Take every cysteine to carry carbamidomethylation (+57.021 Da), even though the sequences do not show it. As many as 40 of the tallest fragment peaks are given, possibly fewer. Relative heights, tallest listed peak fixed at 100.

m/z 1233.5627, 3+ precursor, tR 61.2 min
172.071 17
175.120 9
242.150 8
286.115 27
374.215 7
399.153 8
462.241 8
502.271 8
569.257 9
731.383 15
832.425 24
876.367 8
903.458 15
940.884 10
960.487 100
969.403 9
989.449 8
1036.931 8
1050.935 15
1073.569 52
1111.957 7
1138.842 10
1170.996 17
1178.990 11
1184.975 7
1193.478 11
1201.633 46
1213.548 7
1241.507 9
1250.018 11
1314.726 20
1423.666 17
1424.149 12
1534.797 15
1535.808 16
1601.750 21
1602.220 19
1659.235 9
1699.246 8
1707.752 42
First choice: NGNPNGEGLPHWPEYDEQ(deam)EGYLQIGATTQQAQR, probability 75%; or NGNPN(deam)GEGLPHWPEYDEQEGYLQIGATTQQAQR, probability 15%
These differ only in where the modification sits.
Protein: Carboxylesterase 1C (Ces1c, P23953); Residues: 493-525; Species: Mus musculus
Peak annotations, assuming the first: b2 (172.071) | y1 (175.120) | int(LQ) (242.150) | b3 (286.115) | y3 (374.215) | y4 (502.271) | y6 (731.383) | y7 (832.425) | y8 (903.458) | y9 (960.487) | y10 (1073.569) | y11 (1201.633) | y21(2+) (1213.548) | y12 (1314.726) | y24(2+) (1423.666) | y14 (1534.797) | y14 M+1 (1535.808) | y28(2+) (1601.750)

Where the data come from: The sample was prepared from Mus musculus. Recorded for this sample: material: visceral (epididymal) adipose tissue explant secretome; treatment: exercise training; health: obese; medium: EX-CELL 325 PF CHO serum-free medium. Peptides were generated by digestion with trypsin.